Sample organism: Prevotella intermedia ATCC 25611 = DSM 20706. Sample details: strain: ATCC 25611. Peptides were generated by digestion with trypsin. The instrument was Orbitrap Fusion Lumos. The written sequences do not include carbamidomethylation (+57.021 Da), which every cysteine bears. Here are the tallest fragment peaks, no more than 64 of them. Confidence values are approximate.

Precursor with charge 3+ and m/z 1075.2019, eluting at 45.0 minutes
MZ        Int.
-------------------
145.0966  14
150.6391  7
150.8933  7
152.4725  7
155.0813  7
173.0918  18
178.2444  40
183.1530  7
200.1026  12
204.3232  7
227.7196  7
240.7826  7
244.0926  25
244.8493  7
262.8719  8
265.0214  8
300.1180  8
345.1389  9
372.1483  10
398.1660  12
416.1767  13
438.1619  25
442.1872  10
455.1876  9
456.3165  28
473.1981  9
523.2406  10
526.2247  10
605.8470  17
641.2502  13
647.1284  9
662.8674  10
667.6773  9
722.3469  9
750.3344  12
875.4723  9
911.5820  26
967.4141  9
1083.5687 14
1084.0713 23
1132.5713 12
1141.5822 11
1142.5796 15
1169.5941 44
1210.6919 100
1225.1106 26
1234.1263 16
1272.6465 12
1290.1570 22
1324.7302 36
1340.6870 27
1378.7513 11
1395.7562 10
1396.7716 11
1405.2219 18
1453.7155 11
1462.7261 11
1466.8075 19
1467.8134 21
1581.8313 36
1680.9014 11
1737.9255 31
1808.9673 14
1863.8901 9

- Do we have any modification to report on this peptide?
  Negative.

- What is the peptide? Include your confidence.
  * TAQDGATLQGDSAQAAGVDAANPSDLWRPVIK | confident, 99%

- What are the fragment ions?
  145.0966	a2
155.0813	b2-H2O
173.0918	b2
200.1026	internal AQ
244.0926	internal QD
300.1180	internal PSD
345.1389	internal DGAT
372.1483	internal AQDG
398.1660	b4-H2O
416.1767	b4
455.1876	b5-H2O
456.3165	y4
473.1981	b5
526.2247	b6-H2O
605.8470	y10++
662.8674	y11++
911.5820	y7
1083.5687	y21++
1084.0713	y21++ 13C
1132.5713	y22-NH3++
1169.5941	y23++
1210.6919	y10
1225.1106	y24-NH3++
1290.1570	y25++
1324.7302	y11
1340.6870	y26++
1378.7513	y12-NH3
1453.7155	y29-NH3++
1466.8075	y13
1467.8134	y13 13C
1581.8313	y14
1680.9014	y15
1737.9255	y16
1808.9673	y17

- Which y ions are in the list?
  y4, y7, y10, y11, y13, y14, y15, y16, y17, y21, y23, y25 and y26.

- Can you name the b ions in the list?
  b2, b4 and b5.

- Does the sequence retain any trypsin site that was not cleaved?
  Zero.